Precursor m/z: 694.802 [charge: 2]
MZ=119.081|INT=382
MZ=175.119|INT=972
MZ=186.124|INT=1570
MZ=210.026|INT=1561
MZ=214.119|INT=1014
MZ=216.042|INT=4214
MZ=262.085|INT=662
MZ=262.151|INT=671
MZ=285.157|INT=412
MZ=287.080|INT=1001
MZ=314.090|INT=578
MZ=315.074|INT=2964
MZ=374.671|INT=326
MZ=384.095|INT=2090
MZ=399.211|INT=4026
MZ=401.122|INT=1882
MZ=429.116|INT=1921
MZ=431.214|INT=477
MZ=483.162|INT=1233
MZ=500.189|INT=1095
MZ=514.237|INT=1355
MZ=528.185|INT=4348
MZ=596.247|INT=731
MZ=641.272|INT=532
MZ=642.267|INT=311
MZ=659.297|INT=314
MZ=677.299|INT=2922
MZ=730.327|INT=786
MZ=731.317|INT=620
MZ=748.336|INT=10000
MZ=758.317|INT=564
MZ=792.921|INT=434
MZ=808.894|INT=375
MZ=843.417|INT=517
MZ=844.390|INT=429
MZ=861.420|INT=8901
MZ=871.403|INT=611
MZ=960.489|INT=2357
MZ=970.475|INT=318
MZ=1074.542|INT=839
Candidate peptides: {"Y(ph)ANVIAYDHSR": 0.99}
Modifications: phosphorylation on Y1
Molecular formula: C58H86N17O21P
Calculated monoisotopic mass: 1387.5922 Da
Bond coverage: 9 of 10
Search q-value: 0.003
Residues the ladder does not order: Y1-A2
Assigned peaks: 748.336: y6, 861.420: y7, 528.185: b4, 216.042: a1, 399.211: y3, 315.074: b2, 677.299: y5, 960.489: y8, 429.116: b3, 401.122: a3, 186.124: int. NV-CO, 514.237: y4, 500.189: a4, 214.119: int. NV, 287.080: a2, 175.119: y1, 1074.542: y9, 730.327: y6-H2O, 262.151: y2, 731.317: y6-NH3, 641.272: b5, 843.417: y7-H2O, 431.214: y7++, 844.390: y7-NH3, 285.157: int. ANV, 374.671: y6++

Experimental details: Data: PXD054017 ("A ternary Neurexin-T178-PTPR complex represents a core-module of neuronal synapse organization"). The study's record names Mus musculus and Rattus norvegicus. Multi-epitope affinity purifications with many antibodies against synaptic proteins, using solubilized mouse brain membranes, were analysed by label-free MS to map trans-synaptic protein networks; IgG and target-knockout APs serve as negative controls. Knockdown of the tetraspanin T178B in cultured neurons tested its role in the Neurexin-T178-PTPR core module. Protease: trypsin.